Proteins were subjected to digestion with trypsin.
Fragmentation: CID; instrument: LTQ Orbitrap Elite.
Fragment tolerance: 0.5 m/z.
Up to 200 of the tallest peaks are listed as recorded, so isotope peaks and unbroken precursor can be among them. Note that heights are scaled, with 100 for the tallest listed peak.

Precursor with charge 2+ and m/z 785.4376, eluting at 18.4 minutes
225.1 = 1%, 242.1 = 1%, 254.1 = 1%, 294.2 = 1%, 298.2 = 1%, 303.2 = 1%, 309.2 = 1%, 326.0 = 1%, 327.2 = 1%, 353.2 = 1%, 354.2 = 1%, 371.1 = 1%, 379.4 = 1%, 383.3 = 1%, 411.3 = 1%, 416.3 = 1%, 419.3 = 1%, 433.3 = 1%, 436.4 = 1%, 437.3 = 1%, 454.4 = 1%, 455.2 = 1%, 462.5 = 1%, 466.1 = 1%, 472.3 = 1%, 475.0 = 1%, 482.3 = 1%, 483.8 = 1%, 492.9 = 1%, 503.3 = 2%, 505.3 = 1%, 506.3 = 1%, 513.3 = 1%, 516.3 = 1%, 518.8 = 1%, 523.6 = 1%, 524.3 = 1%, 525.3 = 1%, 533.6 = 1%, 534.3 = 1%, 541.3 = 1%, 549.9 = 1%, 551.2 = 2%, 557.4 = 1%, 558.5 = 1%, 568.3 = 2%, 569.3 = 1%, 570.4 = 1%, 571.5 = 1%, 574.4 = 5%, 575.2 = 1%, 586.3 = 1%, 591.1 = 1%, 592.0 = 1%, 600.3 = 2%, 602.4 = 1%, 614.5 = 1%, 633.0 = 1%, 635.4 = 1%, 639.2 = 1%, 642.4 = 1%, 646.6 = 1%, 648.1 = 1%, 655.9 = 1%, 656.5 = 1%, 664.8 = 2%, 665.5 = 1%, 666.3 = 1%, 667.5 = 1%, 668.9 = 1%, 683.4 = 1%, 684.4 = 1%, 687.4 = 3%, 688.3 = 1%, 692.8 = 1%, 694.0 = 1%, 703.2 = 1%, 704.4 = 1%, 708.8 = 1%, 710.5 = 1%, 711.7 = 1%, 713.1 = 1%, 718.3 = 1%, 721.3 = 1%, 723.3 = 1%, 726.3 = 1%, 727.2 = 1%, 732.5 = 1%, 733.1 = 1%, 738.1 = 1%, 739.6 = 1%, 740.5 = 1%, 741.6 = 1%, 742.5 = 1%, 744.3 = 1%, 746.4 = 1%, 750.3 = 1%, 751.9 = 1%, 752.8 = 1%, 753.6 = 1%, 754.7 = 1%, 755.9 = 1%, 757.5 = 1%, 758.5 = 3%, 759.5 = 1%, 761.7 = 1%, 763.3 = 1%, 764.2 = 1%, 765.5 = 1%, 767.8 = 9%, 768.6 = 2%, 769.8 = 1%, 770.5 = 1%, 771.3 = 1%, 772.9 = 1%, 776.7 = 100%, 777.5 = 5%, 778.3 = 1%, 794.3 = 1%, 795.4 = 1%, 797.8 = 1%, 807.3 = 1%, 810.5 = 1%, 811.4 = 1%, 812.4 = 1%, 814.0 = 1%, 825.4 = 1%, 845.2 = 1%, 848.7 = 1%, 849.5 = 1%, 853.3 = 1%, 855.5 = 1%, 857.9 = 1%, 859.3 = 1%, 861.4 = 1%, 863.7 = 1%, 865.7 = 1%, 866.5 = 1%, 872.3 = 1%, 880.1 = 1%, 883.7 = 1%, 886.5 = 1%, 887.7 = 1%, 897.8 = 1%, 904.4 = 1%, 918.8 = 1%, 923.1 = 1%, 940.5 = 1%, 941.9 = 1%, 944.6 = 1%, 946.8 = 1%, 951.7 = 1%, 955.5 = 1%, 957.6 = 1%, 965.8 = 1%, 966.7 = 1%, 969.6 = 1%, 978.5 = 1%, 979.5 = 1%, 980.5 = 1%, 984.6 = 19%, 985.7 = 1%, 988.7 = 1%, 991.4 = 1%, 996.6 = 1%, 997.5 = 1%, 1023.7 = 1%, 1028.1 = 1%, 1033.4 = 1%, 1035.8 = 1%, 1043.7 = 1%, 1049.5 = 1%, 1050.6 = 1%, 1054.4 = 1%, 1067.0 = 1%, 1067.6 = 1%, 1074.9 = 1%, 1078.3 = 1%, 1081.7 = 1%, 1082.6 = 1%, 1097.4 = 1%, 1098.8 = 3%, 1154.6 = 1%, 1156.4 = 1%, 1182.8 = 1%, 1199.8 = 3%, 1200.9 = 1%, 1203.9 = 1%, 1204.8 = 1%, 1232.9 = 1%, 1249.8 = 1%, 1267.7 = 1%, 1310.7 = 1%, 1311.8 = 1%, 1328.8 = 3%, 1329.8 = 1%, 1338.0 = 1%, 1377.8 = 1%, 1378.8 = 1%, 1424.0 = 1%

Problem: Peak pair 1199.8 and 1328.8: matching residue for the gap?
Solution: The step is 129.0; glutamate (E) has residue mass 129.0 and matches it.

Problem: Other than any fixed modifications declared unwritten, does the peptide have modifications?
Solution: None to report.

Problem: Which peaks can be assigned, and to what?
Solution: y(5) 574.4, y(6) +I 687.4, y(7) +A 758.5, y(9) +PE 984.6, y(10) +N 1098.8, y(11) +T 1199.8, y(12) +E 1328.8, y(12)^2 664.8, b(5)-18 568.3, prec-18^2 776.7, y(5) isotope 575.2, y(6) isotope 688.3, y(7) isotope 759.5, y(9) isotope 985.7, y(11) isotope 1200.9, y(12) isotope 1329.8

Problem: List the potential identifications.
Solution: QLETNPEAIASIKR, confident, 99%

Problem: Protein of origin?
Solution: Chaperone protein DnaK (dnaK, Q4AAR4, Mesomycoplasma hyopneumoniae), residues 58 to 71.

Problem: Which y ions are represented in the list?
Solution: y5, y6, y7, y9, y10, y11 and y12.

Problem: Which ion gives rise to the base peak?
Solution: What appears at m/z 776.7 is prec-18^2, namely the whole peptide after loss of water.

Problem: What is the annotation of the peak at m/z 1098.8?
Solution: At m/z 1098.8: y(10), corresponding to the last 10 residues (NPEAIASIKR), charge 1+.